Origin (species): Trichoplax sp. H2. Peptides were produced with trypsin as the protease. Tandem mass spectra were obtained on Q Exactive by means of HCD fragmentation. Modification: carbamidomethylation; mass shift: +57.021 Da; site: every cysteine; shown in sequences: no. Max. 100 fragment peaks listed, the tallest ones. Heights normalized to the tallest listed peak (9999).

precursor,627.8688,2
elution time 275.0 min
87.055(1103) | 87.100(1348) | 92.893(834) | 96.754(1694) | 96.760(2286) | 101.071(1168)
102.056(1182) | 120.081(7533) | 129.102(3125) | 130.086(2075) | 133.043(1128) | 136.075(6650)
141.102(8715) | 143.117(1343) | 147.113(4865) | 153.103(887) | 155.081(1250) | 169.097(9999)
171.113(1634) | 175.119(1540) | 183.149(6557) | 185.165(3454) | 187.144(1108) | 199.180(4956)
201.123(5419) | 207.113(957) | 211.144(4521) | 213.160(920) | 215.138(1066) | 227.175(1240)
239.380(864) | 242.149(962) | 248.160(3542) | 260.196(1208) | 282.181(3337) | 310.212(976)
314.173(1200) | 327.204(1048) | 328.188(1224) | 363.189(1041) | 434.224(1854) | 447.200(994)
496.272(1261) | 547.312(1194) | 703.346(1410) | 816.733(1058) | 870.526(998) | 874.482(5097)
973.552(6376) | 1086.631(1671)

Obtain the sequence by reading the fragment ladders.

For precursor m/z 627.8688 and charge 2+: neutral mass 1253.723 Da.

The y ladder begins at 19.018 (water plus a proton) and is read from the C-terminus:
y1 147.113: +128.095 = K
y2 248.160: +101.047 = T
y3 363.189: +115.029 = D
y4 434.224: +71.035 = A
y5 547.312: +113.088 = L/I
y? 874.482: +327.170 = a gap of unknown composition
y? 973.552: +99.070 = V
y? 1086.631: +113.079 = L/I
Going from the last y ion to the whole peptide (MH+): 168.10 = perhaps A + P (order unknown)

b-ion ladder, read starting at the N-terminus, from a single proton (1.007):
b2 169.097: +168.090 = perhaps A + P (order unknown)
b3 282.181: +113.084 = L/I
b5 496.272: +214.091 = perhaps D + V (order unknown)

Joining the ladders at b 496.272 and y 874.482: 115.02 = D
Joining the ladders at b 496.272 and y 547.312: 212.15 = perhaps L/I + V (order unknown)

What the steps support is <gap 168.090>LVD<gap 212.15>LADTK; they leave the rest open. L is written for L/I.

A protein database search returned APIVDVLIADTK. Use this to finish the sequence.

AP weighs 168.090, for the gap of 168.090.
VL weighs 212.152, for the gap of 212.15.
The whole peptide comes to 1253.723 Da, against 1253.723 measured.

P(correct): 99%
Fragment ions:
147.113	y1
248.160	y2
363.189	y3
434.224	y4
547.312	y5
874.482	y8
973.552	y9
1086.631	y10
169.097	b2
282.181	b3
496.272	b5
129.102	y1-H2O
130.086	y1-NH3
141.102	a2
310.212	int. PIV
314.173	int. VDV
328.188	int. IVD